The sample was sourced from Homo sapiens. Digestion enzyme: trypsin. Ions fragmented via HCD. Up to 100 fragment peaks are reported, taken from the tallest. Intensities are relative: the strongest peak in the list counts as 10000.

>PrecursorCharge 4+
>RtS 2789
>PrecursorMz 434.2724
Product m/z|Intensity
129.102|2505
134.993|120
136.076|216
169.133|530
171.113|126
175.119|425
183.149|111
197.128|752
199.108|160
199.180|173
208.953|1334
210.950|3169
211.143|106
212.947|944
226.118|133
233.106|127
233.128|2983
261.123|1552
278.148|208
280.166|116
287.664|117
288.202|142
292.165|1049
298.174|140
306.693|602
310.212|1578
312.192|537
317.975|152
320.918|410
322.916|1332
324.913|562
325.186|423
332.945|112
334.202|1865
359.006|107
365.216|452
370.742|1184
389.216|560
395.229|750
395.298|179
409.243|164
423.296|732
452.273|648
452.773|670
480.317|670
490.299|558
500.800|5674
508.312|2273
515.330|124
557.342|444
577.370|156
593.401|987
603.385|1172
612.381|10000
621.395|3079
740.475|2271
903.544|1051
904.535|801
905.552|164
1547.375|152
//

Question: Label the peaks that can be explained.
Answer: Imm-Y 136.076 | int. PV-CO 169.133 | int. PT-CO 171.113 | y1+ 175.119 | a2+ 183.149 | int. PV 197.128 | int. PT 199.108 | b2+ 211.143 | int. PQ 226.118 | int. PY-CO 233.128 | int. PY 261.123 | int. TPV-H2O 280.166 | y2+ 288.202 | int. YK 292.165 | int. TPV 298.174 | y5++ 306.693 | int. PVL 310.212 | b3+ 312.192 | int. PQV 325.186 | y8+++ 334.202 | y6++ 370.742 | int. PYK 389.216 | int. PTPV 395.229 | b4+ 409.243 | int. PVLL 423.296 | y7++ 452.273 | y7++ 13C 452.773 | a5+ 480.317 | b5-H2O+ 490.299 | y8++ 500.800 | b5+ 508.312 | y4+ 515.330 | y9++ 557.342 | a6+ 593.401 | b6-H2O+ 603.385 | y5+ 612.381 | b6+ 621.395 | y6+ 740.475 | y7+ 903.544

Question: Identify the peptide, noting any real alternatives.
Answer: LPTPVLLPYKPQVIR
Certainty: very strong

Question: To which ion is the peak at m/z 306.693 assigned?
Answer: The peak at m/z 306.693 is y5++: the last 5 residues (PQVIR), charge 2+.

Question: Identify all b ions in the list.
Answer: b2, b3, b4, b5 and b6.

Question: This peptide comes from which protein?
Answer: MMS19 nucleotide excision repair protein homolog (MMS19, Q96T76), residues 984 to 998.